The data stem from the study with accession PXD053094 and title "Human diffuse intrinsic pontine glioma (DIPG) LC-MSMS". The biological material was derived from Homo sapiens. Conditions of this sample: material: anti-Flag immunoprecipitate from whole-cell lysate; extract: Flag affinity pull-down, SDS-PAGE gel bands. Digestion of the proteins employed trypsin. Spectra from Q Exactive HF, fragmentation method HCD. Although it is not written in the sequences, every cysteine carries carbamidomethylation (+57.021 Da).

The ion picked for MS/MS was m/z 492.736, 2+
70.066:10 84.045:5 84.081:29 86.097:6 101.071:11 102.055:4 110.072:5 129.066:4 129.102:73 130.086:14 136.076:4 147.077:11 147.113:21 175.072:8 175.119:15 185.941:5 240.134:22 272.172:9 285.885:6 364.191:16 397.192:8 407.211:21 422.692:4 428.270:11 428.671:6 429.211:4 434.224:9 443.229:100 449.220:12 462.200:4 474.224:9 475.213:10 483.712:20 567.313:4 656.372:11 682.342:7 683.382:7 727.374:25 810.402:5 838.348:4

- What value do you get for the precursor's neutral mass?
  983.457 Da. Working: subtract the proton mass 1.00728 from the m/z, then multiply by 2.

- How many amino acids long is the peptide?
  Number of residues: 8.

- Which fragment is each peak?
  84.045 E-H2O immonium; 84.081 K-NH3 immonium; 101.071 Q immonium; 102.055 E immonium; 129.102 y1-H2O; 130.086 y1-NH3; 136.076 Y immonium; 147.077 a2; 147.113 y1; 175.072 b2; 397.192 y6-NH3++; 449.220 y7++; 567.313 y4; 682.342 y5; 810.402 y6

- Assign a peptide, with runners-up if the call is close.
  {"SSQDKYEK": "firm, 99%"}